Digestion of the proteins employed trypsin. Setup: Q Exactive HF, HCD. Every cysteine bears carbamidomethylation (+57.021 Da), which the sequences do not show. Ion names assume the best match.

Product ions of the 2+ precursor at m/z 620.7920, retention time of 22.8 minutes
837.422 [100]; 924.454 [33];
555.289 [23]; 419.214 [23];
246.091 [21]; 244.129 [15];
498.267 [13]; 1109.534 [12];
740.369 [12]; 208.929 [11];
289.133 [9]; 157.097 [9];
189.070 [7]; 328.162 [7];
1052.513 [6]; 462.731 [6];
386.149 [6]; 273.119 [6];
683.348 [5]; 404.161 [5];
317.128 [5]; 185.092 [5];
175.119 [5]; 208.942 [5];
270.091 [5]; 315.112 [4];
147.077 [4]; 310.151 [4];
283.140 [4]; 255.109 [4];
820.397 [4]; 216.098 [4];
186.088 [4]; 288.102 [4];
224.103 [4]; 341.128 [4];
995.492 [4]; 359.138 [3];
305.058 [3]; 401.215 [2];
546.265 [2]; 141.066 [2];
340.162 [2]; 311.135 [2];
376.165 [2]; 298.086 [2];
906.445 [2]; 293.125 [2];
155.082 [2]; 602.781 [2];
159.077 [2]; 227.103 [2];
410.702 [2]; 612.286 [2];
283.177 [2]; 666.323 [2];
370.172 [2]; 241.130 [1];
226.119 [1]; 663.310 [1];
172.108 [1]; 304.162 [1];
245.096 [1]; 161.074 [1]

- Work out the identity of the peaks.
  175.119 y1 | 304.162 y2 | 401.215 y3 | 498.267 y4 | 555.289 y5 | 683.348 y6 | 740.369 y7 | 837.422 y8 | 419.214 y8++ | 924.454 y9 | 462.731 y9++ | 995.492 y10 | 1052.513 y11 | 1109.534 y12 | 189.070 b2 | 246.091 b3 | 317.128 b4 | 404.161 b5 | 666.323 y6-NH3 | 820.397 y8-NH3 | 410.702 y8-NH3++ | 906.445 y9-H2O | 546.265 y12-H2O++ | 386.149 b5-H2O | 161.074 a2 | 289.133 a4 | 376.165 a5 | 141.066 internal AS-H2O | 155.082 internal PG | 157.097 internal SP-CO | 159.077 internal AS | 185.092 internal SP | 186.088 internal GQ | 216.098 internal GAS | 227.103 internal PE | 273.119 internal GGAS | 283.140 internal PGQ | 340.162 internal PGQG | 370.172 internal SPGQ

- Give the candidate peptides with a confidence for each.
  MGGASPGQGPPER
Probability: 99%

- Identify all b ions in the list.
  b2, b3, b4 and b5.

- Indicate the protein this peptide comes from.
  Sulfhydryl oxidase 1 (Qsox1, Q8BND5), residues 617 to 629.